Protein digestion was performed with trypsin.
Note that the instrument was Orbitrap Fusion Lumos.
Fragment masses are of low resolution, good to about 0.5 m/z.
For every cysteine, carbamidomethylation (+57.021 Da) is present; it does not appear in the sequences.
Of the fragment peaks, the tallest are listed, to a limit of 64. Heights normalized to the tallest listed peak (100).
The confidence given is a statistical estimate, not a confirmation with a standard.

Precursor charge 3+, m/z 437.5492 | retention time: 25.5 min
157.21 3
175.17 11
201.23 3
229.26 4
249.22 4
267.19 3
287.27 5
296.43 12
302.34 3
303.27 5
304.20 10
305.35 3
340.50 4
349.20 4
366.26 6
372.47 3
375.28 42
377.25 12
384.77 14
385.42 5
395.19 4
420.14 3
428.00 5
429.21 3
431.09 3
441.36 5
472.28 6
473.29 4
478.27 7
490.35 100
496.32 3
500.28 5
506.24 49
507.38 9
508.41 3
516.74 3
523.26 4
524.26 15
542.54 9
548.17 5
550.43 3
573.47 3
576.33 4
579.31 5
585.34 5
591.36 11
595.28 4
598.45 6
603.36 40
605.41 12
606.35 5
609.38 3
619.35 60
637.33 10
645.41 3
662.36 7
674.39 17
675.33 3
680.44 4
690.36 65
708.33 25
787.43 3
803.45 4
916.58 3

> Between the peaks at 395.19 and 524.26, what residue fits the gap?
gap=129.07; residue=glutamate (E); residue mass=129.04

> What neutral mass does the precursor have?
Mass (neutral) 1309.626 Da, computed as (m/z − 1.00728) × 3.

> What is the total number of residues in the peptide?
The peptide is 12 residues long.

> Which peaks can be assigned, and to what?
175.17 y1 | 304.20 y2 | 375.28 y3 | 377.25 b4-H2O | 395.19 b4 | 472.28 y4-H2O | 490.35 y4 | 506.24 b5-H2O | 507.38 b5-H2O 13C | 524.26 b5 | 585.34 y5-H2O | 591.36 y11 2+ | 603.36 y5 | 619.35 b6-H2O | 637.33 b6 | 674.39 y6 | 675.33 y6 13C | 690.36 b7-H2O | 708.33 b7 | 787.43 y7 | 803.45 b8-H2O | 916.58 y8

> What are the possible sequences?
{"EGAHELALDAER": "99%"}

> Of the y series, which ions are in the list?
y1, y2, y3, y4, y5, y6, y7, y8 and y11.

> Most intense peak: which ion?
The ion at m/z 490.35 is y4, corresponding to the last 4 residues (DAER), charge 1+.

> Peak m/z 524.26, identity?
For m/z 524.26, the assignment is b5: the first 5 residues (EGAHE), charge 1+.

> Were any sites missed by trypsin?
It has none.